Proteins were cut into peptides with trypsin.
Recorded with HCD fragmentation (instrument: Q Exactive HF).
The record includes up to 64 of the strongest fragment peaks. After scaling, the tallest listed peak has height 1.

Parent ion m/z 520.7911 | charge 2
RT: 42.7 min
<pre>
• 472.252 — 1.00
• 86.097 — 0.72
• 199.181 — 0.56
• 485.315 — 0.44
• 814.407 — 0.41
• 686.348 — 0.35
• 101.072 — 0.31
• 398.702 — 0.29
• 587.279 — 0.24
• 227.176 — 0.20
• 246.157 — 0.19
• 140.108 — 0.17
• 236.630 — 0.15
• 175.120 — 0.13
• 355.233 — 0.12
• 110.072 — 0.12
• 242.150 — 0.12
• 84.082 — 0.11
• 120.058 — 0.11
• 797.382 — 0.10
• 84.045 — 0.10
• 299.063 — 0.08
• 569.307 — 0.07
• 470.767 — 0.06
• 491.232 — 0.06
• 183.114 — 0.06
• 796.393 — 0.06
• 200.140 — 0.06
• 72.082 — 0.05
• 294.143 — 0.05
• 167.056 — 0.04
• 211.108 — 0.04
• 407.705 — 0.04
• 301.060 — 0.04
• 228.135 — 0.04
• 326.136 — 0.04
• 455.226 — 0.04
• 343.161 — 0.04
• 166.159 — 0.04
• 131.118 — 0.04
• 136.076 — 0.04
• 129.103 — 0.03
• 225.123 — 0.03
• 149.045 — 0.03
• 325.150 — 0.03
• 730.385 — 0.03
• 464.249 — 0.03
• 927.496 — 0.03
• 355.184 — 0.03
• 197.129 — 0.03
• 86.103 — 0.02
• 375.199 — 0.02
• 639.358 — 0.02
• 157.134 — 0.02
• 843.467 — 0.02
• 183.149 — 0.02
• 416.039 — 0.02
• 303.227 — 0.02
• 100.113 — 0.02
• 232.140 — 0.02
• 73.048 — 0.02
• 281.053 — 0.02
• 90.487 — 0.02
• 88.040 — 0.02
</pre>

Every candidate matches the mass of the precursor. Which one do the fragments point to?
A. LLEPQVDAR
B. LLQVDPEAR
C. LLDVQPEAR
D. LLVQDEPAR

The answer is B. b and y ions with a match: 7 for A, 14 for B, 10 for C and 11 for D.

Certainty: 99%
Marked peaks:
72.082 imm(V)
84.045 imm(E-H2O)
86.097 imm(L/I)
88.040 imm(D)
101.072 imm(Q)
175.120 y1
199.181 a2
200.140 QV-CO internal
227.176 b2
228.135 QV internal
236.630 y4^2+
242.150 LQ internal
246.157 y2
294.143 y5^2+
343.161 QVD internal
355.233 b3
375.199 y3
398.702 y7-H2O^2+
407.705 y7^2+
455.226 y4-NH3
464.249 y8^2+
472.252 y4
587.279 y5
686.348 y6
796.393 y7-H2O
797.382 y7-NH3
814.407 y7
927.496 y8